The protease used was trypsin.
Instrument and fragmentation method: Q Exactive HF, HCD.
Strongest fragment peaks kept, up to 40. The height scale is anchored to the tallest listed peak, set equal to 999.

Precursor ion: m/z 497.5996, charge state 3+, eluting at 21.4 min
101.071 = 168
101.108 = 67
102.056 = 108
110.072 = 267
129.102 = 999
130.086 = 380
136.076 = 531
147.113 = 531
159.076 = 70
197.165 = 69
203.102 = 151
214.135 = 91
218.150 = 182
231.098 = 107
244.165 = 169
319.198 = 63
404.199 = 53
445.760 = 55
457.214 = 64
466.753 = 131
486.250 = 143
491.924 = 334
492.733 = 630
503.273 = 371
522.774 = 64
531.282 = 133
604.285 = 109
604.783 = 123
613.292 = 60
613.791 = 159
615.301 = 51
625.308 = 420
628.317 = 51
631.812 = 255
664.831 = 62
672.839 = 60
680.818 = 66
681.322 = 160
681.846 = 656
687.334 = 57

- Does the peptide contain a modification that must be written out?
  No modifications to list.

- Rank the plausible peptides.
  1. KLEDDRSSLQTAK | 99%

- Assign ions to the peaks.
  - y1, 147.113
- y2, 218.150
- y3, 319.198
- y8(2+), 445.760
- y9(2+), 503.273
- y11(2+), 625.308
- y12(2+), 681.846
- b4, 486.250
- b9(2+), 522.774
- b12(2+), 672.839
- y1-H2O, 129.102
- y1-NH3, 130.086
- b8-H2O(2+), 457.214
- b11-H2O(2+), 628.317
- a1, 101.108
- precursor-NH3(3+), 491.924
- imm. Q, 101.071
- imm. E, 102.056